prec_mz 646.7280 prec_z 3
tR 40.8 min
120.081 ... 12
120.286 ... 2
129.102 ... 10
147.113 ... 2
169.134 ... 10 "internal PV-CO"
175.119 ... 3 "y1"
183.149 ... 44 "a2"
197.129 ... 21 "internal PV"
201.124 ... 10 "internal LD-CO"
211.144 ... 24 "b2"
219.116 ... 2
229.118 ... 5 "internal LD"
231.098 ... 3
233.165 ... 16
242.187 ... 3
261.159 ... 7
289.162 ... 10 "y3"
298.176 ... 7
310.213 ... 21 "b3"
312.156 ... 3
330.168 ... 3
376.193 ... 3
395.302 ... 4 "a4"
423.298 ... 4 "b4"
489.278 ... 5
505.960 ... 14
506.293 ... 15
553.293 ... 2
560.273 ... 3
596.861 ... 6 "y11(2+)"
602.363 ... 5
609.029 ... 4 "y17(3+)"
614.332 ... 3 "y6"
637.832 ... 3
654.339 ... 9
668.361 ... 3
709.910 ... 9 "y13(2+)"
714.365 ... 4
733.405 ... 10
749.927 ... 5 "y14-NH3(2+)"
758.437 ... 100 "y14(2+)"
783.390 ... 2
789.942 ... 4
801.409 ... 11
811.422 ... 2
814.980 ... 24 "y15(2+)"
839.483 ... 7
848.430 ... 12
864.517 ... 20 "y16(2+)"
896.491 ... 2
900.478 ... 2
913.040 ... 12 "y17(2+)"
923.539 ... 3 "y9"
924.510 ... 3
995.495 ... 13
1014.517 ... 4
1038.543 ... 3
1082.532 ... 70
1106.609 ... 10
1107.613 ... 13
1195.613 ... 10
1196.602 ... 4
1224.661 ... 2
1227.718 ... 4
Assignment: IPVIPPELRPLVPLDGGR
Probability: 90%
PTMs: none; Elemental formula: C90H152N24O23; Mass error: +8.2 ppm; Share of listed intensity explained: 51%; Bonds covered: 10 of 17; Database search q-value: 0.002; Measured neutral mass: 1937.162 Da; Specificity: one end was not made by the enzyme; Order not shown by the fragments: P6-E7, L8-R9, P10-V12, P13-D15

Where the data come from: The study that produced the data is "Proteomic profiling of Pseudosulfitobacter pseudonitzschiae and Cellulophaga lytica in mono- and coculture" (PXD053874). The study covers Cellulophaga lytica and Pseudosulfitobacter pseudonitzschiae. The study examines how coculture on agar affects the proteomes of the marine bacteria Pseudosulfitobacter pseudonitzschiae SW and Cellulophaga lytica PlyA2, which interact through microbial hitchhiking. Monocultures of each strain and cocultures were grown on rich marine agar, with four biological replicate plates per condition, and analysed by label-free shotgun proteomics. The sample: material: cells from agar colonies; medium: RMAR agar (1.2% agar). Digestion protease: trypsin. Precursors were fragmented using HCD; instrument: Orbitrap Exploris 480.